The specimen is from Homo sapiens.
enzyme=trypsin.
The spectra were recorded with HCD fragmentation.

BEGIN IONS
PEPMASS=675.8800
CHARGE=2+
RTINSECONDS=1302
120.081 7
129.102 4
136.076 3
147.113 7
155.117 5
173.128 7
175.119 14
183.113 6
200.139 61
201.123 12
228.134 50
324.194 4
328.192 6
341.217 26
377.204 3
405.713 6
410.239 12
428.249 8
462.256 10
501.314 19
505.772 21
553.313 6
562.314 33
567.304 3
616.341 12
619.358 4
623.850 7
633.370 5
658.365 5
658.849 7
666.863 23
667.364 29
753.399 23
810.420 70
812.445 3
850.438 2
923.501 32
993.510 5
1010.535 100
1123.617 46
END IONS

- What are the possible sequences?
  NLLSLGHN[Deamidated]NIVR, probability 99%

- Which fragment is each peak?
  175.12: y1
501.31: y4
616.34: y5
753.40: y6
377.20: y6 2+
810.42: y7
405.71: y7 2+
923.50: y8
462.26: y8 2+
1010.54: y9
505.77: y9 2+
1123.62: y10
562.31: y10 2+
228.13: b2
341.22: b3
428.25: b4
850.44: b8
993.51: y9-NH3
553.31: y10-H2O 2+
324.19: b3-NH3
410.24: b4-H2O
200.14: a2
667.36: prec-NH3 2+
173.13: int LS-CO
183.11: int LS-H2O
201.12: int LS

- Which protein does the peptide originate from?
  Cleavage stimulation factor subunit 1 (CSTF1, Q05048), residues 390 to 401.

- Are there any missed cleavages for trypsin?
  No missed cleavages.

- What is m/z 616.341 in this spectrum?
  That peak, m/z 616.341, is y5: the last 5 residues (NNIVR), charge 1+.

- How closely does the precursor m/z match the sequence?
  The m/z should be 675.8781 in theory, so the error is +2.9 ppm.